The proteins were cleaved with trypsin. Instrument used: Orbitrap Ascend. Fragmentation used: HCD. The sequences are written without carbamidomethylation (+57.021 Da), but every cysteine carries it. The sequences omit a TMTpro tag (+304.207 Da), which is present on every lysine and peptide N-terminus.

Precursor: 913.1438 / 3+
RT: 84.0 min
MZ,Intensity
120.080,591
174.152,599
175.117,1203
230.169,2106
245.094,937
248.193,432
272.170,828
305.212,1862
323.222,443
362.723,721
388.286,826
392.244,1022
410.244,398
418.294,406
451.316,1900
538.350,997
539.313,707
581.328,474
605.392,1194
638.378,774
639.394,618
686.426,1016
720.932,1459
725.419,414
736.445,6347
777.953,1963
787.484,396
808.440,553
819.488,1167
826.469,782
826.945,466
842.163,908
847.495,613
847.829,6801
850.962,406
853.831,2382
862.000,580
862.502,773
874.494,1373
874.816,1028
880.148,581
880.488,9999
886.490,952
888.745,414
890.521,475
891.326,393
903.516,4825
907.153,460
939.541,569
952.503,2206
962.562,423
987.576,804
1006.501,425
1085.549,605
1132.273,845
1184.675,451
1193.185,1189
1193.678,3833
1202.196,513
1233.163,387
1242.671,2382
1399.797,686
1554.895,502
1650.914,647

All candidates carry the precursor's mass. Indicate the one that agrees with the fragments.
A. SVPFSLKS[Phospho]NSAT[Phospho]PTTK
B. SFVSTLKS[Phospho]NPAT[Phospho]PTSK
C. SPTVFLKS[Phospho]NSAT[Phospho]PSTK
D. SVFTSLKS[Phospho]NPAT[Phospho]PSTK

The answer is B. Matches among the b and y ions: 2 for A, 13 for B, 4 for C and 10 for D.

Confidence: 99%
What each peak is: 451.316 y1, 538.350 y2, 639.394 y3, 736.445 y4, 1085.549 y7, 392.244 b1, 539.313 b2, 638.378 b3, 725.419 b4, 826.469 b5, 939.541 b6, 686.426 b7 2+, 826.945 b9 2+, 819.488 y5-H3PO4, 410.244 y5-H3PO4 2+, 890.521 y6-H3PO4, 987.576 y7-H3PO4, 850.962 y10-H3PO4 2+, 808.440 b5-H2O, 720.932 b8-H3PO4 2+, 1554.895 b9-H3PO4, 777.953 b9-H3PO4 2+, 862.000 b11-H3PO4 2+, 952.503 b12-H3PO4 2+, 880.488 prec-H3PO4 3+, 907.153 prec-H2O 3+, 120.080 imm. F, 305.212 tag ion, 862.502 b11-H3PO4 2+ isotope